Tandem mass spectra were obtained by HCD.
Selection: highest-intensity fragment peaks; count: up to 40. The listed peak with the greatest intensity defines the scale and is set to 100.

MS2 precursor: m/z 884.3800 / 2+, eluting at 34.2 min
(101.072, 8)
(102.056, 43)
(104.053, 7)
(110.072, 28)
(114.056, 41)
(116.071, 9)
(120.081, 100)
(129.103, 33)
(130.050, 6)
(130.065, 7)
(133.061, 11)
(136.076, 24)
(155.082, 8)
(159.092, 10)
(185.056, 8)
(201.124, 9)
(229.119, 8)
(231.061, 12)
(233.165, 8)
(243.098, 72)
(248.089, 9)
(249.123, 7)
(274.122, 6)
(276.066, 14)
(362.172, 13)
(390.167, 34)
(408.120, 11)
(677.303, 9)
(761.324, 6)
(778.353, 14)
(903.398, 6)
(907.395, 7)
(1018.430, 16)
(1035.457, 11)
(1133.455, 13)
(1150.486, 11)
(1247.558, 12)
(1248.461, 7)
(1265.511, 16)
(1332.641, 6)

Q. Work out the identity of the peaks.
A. y1 +N = 133.061; y2 +D = 248.089; y3 +C(cam) = 408.120; y5 +RL = 677.303; y6 +T = 778.353; y7 +E = 907.395; y8 +Q = 1035.457; y9 +D = 1150.486; y10 +D = 1265.511; b1 +(ac)-A = 114.056; b2 +E = 243.098; b3 +F = 390.167; b10 = 1247.558; y2-NH3 = 231.061; y6-NH3 = 761.324; y8-NH3 = 1018.430; y9-NH3 = 1133.455; a3 = 362.172; internal LD-CO = 201.124; internal LD = 229.119; internal LC(cam) = 274.122; internal C(cam)D = 276.066; immonium Q = 101.072; immonium E = 102.056; immonium F = 120.081

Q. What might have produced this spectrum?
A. (ac)-AEFLDDQETRLC(cam)DN [99%]

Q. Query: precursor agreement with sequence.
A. That is an error of +2.1 ppm, since the calculated m/z is 884.3781.

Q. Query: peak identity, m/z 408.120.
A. At m/z 408.120: y3, corresponding to the last 3 residues (CDN), charge 1+.

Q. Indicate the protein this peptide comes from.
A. TRAF-type zinc finger domain-containing protein 1 (TRAFD1, O14545), residues 2 to 15.